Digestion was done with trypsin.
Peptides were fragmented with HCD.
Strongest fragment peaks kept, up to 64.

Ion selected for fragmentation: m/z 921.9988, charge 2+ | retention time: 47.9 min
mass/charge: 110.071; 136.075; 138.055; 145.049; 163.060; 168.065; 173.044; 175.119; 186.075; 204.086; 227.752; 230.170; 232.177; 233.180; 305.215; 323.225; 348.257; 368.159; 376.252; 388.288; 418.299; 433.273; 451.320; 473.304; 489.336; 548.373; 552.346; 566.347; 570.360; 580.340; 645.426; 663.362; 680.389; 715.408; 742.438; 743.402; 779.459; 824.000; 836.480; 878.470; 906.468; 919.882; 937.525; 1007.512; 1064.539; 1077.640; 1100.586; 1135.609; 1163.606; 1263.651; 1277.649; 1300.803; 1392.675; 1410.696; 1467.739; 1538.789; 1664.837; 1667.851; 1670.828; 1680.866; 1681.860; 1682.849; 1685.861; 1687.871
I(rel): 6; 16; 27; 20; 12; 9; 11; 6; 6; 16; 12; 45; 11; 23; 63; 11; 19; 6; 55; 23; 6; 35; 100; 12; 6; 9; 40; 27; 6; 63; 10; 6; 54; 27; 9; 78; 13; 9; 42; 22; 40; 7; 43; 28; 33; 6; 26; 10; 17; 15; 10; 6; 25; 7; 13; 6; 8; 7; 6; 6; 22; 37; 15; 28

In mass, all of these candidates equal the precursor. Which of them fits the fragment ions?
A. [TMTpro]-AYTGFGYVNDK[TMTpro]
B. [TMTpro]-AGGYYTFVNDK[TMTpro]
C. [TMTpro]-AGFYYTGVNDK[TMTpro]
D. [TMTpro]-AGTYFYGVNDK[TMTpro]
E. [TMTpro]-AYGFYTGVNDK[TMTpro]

C, namely [TMTpro]-AGFYYTGVNDK[TMTpro].

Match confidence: very strong
Assigned peaks: imm. Y (136.075), whole tag (305.215), a1 (348.257), int(GFY) (368.159), b1 (376.252), b2 (433.273), y1 (451.320), a3 (552.346), y2 (566.347), b3 (580.340), y3-17 (663.362), y3 (680.389), a4 (715.408), b4 (743.402), y4 (779.459), y5 (836.480), a5 (878.470), b5 (906.468), y6 (937.525), b6 (1007.512), b7 (1064.539), y7 (1100.586), a8 (1135.609), b8 (1163.606), y8 (1263.651), b9 (1277.649), b10 (1392.675), y10 (1467.739)